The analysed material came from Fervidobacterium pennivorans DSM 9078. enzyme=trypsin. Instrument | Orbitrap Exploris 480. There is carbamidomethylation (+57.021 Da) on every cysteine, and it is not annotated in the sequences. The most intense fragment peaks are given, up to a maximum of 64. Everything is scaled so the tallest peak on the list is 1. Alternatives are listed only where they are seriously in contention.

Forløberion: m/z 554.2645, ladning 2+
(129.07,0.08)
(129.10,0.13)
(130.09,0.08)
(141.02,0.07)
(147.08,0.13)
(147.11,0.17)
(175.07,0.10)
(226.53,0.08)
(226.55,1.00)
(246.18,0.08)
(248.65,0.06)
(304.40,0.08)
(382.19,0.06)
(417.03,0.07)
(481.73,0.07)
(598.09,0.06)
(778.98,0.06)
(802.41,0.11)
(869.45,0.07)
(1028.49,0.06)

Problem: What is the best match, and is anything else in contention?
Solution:
* SSMYFM[Oxidation]VVK (confidence 0.95)
* SSM[Oxidation]YFMVVK (confidence 0.05)
Same sequence; the site is what is uncertain.

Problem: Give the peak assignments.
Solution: y1-H2O 129.10, y1-NH3 130.09, a2 147.08, y1 147.11, b2 175.07, y2 246.18, y6 802.41

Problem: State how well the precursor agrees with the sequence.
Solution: Expected m/z 554.2643; deviation +0.4 ppm.

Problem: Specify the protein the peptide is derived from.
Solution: Amino acid/amide ABC transporter substrate-binding protein, HAAT family (Ferpe_0633, H9UB69), residues 365 to 373.